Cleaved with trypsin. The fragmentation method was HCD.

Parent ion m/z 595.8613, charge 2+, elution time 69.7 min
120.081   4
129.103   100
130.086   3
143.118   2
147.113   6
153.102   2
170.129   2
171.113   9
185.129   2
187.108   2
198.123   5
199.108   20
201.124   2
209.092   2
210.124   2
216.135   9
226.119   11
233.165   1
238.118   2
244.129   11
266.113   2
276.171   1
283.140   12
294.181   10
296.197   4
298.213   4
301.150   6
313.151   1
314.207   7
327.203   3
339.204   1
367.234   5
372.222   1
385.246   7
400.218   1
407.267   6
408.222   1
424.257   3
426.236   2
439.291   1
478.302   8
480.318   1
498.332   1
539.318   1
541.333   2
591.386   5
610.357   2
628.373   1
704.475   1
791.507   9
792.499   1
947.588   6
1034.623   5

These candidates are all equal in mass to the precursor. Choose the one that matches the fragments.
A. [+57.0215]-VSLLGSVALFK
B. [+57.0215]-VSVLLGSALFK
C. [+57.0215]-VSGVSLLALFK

C; [+57.0215]-VSGVSLLALFK. The matched b and y ions number 7 for A, 7 for B and 13 for C.

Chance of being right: 0.90
Peaks accounted for:
129.103,a1
283.140,b3-H2O
226.119,b2-H2O
244.129,b2
294.181,y2
791.507,y7
216.135,a2
478.302,y4
314.207,internal-SLL
385.246,internal-SLLA
147.113,y1
407.267,y3
947.588,y9
301.150,b3
1034.623,y10
591.386,y5
120.081,Imm-F
298.213,internal-LLA
296.197,y5++
130.086,y1-NH3
201.124,internal-SL
185.129,internal-LA
187.108,internal-VS
372.222,a4
704.475,y6
400.218,b4
276.171,y2-H2O